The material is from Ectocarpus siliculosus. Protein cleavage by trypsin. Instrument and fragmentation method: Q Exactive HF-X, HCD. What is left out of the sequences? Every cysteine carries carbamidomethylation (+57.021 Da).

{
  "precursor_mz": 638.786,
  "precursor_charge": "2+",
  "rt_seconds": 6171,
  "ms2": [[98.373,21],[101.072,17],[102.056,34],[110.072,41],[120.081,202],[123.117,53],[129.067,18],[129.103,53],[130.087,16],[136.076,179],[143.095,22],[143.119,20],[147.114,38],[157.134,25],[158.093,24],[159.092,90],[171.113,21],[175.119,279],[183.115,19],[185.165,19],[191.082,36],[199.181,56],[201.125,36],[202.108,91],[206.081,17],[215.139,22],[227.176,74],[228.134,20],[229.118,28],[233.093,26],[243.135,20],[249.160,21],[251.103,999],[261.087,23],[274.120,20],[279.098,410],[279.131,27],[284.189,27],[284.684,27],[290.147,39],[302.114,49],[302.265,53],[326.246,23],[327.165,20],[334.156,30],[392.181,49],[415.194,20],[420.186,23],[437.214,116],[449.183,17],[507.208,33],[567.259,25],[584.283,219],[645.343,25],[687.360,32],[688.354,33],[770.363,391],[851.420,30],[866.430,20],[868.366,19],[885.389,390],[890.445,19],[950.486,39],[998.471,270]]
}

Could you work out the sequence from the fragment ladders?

Taking the precursor at m/z 638.786 with its charge of 2+, we get a neutral mass of 1275.557 Da.

The y series goes from the C-terminus, and its starting value is water plus a proton (19.018):
y1 175.119: +156.101 = R
y2 290.147: +115.028 = D
y3 437.214: +147.067 = F
y4 584.283: +147.069 = F
y5 770.363: +186.080 = W
y6 885.389: +115.026 = D
y7 998.471: +113.082 = L/I
Taking the last y ion from MH+ leaves 278.09 = a gap that fits D + Y, or F + M, or M + M(+15.99) (order open)

b ladder, read from the N-terminal end, beginning with a proton (1.007):
b2 279.098: +278.091 = a gap that fits D + Y, or F + M, or M + M(+15.99) (order open)
b3 392.181: +113.083 = L/I
b4 507.208: +115.027 = D

Reading, N- to C-terminus: [gap 278.091]LDWFFDR (unresolved stretches are given as masses). Any L could be I.

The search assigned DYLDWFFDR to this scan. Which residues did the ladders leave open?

The gap of 278.091 is DY, calculated 278.090.
Total: 1275.556 Da calculated, 1275.557 Da from the precursor.

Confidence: 99%
Annotated peaks: y1 at 175.119, y2 at 290.147, y3 at 437.214, y4 at 584.283, y5 at 770.363, y6 at 885.389, y7 at 998.471, b2 at 279.098, b3 at 392.181, b4 at 507.208, y1-NH3 at 158.093, y3-NH3 at 420.186, y4-NH3 at 567.259, y6-NH3 at 868.366, b2-H2O at 261.087, a2 at 251.103, int(LD-CO) at 201.125, int(LD) at 229.118, int(DW-CO) at 274.120, int(DW) at 302.114, int(WF) at 334.156, int(DWF) at 449.183, immonium F at 120.081, immonium Y at 136.076, immonium W at 159.092